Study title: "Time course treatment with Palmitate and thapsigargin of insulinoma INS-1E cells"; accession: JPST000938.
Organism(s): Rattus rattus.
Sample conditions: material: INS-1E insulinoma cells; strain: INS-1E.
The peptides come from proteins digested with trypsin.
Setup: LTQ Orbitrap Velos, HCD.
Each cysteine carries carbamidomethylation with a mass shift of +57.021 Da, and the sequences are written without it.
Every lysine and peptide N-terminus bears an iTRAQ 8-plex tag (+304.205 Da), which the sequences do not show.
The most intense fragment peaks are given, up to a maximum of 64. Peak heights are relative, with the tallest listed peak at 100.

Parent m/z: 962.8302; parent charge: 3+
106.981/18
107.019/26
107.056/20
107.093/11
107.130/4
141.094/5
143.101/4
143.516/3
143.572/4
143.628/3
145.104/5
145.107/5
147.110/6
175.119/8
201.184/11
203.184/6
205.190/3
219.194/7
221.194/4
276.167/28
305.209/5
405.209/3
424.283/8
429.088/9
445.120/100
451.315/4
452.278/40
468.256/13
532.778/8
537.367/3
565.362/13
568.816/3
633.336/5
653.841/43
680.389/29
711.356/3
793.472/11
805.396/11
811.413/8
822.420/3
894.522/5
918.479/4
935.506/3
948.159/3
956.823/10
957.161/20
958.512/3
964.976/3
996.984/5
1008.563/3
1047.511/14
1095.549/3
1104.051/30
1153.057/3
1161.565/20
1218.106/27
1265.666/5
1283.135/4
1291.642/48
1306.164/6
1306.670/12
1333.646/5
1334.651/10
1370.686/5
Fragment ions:
y1 +R	175.119
y2 +T	276.167
y3 +E	405.209
y7	822.420
y8 +I	935.506
y8++	468.256
y9++ +E	532.778
y11 +LE	1306.670
y11++	653.841
y12++ +D	711.356
y14++ +IS	811.413
y17++ +NQE	996.984
y18++ +T	1047.511
y19++ +I	1104.051
y20++ +D	1161.565
y21++ +I	1218.106
b1 +F	452.278
b2 +I	565.362
b3 +D	680.389
b4 +I	793.472
b5 +T	894.522
b6 +N	1008.563
b8 +QE	1265.666
b20++	1306.164
y7-NH3	805.396
y8-NH3	918.479
y20-NH3++	1153.057
a1	424.283
a2	537.367
precursor-H2O+++	956.823
precursor-NH3+++	957.161
tag ion	305.209
Hits:
* FIDITNQEISDLEEIGFGRETR | 0.99
Measured neutral mass: 2885.469 Da
Residues whose order the peaks leave open: Q7-E8, I9-S10, L12-E13, G16-R19